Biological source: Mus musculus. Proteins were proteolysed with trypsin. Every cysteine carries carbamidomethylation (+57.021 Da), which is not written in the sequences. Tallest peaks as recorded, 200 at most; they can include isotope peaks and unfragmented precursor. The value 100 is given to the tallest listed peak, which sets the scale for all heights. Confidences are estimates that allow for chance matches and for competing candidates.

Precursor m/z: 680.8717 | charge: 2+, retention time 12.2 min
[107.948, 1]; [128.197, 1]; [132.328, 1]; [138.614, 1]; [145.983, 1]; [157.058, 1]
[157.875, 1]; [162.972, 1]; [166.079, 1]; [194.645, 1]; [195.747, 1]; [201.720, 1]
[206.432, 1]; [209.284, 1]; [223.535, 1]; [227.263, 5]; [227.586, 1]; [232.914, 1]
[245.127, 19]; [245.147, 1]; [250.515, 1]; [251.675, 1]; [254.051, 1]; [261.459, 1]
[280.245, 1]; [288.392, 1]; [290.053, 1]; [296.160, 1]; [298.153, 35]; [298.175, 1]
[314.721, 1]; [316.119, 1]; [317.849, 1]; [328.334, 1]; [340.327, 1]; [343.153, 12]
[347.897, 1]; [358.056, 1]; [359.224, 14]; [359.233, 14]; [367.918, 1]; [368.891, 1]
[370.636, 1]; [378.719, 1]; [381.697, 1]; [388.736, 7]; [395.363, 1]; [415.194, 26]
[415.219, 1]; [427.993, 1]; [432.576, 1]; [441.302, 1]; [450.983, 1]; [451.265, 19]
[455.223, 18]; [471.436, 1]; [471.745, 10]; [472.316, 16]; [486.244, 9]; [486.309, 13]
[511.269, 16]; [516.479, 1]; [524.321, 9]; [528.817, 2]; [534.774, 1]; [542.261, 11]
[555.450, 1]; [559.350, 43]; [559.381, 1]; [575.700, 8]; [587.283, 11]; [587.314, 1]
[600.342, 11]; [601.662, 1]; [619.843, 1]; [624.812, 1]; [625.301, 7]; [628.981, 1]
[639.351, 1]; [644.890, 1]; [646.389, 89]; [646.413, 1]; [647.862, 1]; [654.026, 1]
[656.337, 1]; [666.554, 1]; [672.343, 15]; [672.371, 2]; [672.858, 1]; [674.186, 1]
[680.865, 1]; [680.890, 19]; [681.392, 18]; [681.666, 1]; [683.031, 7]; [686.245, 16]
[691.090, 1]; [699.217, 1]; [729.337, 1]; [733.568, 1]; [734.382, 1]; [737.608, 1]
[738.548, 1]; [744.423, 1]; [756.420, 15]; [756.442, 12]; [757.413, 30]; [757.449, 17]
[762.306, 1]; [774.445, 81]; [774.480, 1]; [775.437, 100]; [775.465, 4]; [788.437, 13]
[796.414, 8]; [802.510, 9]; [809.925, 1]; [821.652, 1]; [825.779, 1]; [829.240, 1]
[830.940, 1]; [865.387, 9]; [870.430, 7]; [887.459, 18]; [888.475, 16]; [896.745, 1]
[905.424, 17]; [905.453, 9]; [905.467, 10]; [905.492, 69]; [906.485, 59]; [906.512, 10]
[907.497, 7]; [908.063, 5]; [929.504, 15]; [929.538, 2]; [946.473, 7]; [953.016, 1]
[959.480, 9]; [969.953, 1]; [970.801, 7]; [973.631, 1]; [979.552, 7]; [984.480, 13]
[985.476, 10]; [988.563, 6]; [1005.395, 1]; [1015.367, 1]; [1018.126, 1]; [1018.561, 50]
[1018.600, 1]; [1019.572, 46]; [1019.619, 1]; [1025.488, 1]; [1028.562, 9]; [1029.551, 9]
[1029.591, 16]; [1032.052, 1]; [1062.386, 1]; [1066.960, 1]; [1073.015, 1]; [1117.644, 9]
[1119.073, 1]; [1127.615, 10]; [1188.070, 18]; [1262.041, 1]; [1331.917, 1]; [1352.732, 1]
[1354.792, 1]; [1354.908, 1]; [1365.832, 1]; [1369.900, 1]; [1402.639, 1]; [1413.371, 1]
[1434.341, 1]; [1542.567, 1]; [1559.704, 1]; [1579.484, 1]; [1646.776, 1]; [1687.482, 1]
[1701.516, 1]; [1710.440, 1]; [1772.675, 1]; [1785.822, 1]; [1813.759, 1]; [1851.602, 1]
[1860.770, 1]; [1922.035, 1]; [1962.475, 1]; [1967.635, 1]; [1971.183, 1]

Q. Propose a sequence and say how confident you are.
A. ENVLMQSSILAR (prob. 0.90)

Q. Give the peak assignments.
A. y3 at 359.233, y7-H2O²⁺ at 378.719, y4 at 472.316, y5 at 559.350, b5 at 587.283, y6 at 646.389, precursor-NH3²⁺ at 672.343, precursor²⁺ at 680.865, y7-H2O at 756.442, y7-NH3 at 757.413, y7 at 774.445, y8-H2O at 887.459, y8-NH3 at 888.475, y8 at 905.492, b9-H2O at 984.480, b9-H2O M+1 at 985.476, y9 at 1018.561, y9 M+1 at 1019.572, y10 at 1117.644